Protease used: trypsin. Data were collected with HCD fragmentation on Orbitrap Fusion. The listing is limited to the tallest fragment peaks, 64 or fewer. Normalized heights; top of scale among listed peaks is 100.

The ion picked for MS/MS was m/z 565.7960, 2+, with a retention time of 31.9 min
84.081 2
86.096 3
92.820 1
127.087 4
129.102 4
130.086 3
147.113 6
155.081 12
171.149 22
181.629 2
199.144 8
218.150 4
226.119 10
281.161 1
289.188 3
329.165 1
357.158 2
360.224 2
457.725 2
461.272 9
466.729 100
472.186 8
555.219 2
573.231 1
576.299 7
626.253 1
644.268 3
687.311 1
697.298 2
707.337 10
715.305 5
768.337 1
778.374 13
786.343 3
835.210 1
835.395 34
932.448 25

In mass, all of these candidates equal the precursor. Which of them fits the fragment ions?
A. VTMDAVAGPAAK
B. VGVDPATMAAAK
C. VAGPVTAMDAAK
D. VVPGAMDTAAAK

D fits best.

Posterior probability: 0.99
What each peak is: 147.11: y1, 218.15: y2, 289.19: y3, 360.22: y4, 461.27: y5, 576.30: y6, 707.34: y7, 778.37: y8, 835.40: y9, 932.45: y10, 466.73: y10^2, 199.14: b2, 129.10: y1-H2O, 130.09: y1-NH3, 457.73: y10-H2O^2, 171.15: a2, 127.09: internal PG-CO, 155.08: internal PG, 226.12: internal PGA, 357.16: internal PGAM, 472.19: internal PGAMD, 573.23: internal PGAMDT, 84.08: imm. K-NH3